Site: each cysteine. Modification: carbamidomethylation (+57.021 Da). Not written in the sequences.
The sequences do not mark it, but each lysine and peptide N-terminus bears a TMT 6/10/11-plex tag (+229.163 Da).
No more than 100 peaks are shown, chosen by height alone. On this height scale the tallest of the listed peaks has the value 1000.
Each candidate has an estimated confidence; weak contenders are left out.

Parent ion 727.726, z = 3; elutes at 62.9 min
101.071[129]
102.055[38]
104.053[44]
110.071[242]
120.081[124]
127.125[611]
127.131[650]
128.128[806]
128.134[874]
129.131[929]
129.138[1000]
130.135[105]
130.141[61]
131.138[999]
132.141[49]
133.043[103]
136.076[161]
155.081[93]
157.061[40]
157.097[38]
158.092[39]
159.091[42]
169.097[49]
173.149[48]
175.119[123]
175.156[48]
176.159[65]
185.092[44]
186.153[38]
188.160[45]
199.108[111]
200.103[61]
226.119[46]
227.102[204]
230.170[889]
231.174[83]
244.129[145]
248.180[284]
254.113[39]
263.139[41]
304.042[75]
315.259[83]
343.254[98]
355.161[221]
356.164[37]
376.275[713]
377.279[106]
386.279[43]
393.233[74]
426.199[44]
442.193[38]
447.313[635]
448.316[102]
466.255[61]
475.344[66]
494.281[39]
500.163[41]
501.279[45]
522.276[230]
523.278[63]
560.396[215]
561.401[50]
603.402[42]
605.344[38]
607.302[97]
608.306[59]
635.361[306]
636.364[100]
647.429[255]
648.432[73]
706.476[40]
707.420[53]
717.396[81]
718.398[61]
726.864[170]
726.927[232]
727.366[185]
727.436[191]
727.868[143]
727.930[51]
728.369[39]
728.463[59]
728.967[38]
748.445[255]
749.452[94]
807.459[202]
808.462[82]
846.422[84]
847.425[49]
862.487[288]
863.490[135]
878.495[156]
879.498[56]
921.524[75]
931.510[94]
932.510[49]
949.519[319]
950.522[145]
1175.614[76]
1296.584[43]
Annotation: {"376.28": "y1", "447.31": "y2", "560.40": "y3", "647.43": "y4", "807.46": "y5", "878.50": "y6", "393.23": "b1", "522.28": "b2", "635.36": "b3", "748.45": "b4", "862.49": "b5", "949.52": "b6", "1175.61": "b8", "931.51": "b6-18", "494.28": "a2", "921.52": "a6", "157.10": "internal-SP-28", "185.09": "internal-SP", "199.11": "internal-PE-28", "200.10": "internal-QA", "227.10": "internal-PE", "355.16": "internal-PEQ", "426.20": "internal-PEQA", "442.19": "internal-SPEQ", "101.07": "Q immonium", "102.06": "E immonium", "133.04": "C(cam) immonium", "136.08": "Y immonium", "230.17": "whole tag", "127.13": "reporter ion", "127.13": "reporter ion", "128.13": "reporter ion", "128.13": "reporter ion", "129.13": "reporter ion", "129.14": "reporter ion", "130.14": "reporter ion", "130.14": "reporter ion", "131.14": "reporter ion", "132.14": "reporter ion iso1", "231.17": "whole tag iso1", "356.16": "internal-PEQ iso1", "377.28": "y1 iso1", "448.32": "y2 iso1", "523.28": "b2 iso1", "561.40": "y3 iso1", "636.36": "b3 iso1", "648.43": "y4 iso1", "749.45": "b4 iso1", "808.46": "y5 iso1", "863.49": "b5 iso1", "879.50": "y6 iso1", "932.51": "b6-18 iso1", "950.52": "b6 iso1"}
Matches:
#1 YEILNSPEQACSLAK	near certain
Mods: only the fixed ones; Formula: C90[13C]8H159N21[15N]2O30S; Theoretical neutral mass: 2180.1553 Da; Matched intensity: 77%; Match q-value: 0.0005; Taxon: Oreochromis niloticus; Peptide ends: one end was not made by the enzyme

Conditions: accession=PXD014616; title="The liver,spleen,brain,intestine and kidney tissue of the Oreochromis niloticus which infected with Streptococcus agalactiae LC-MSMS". organism=Oreochromis niloticus niloticus. The protease used was trypsin. The measurements used Q Exactive as the mass spectrometer and HCD for fragmentation.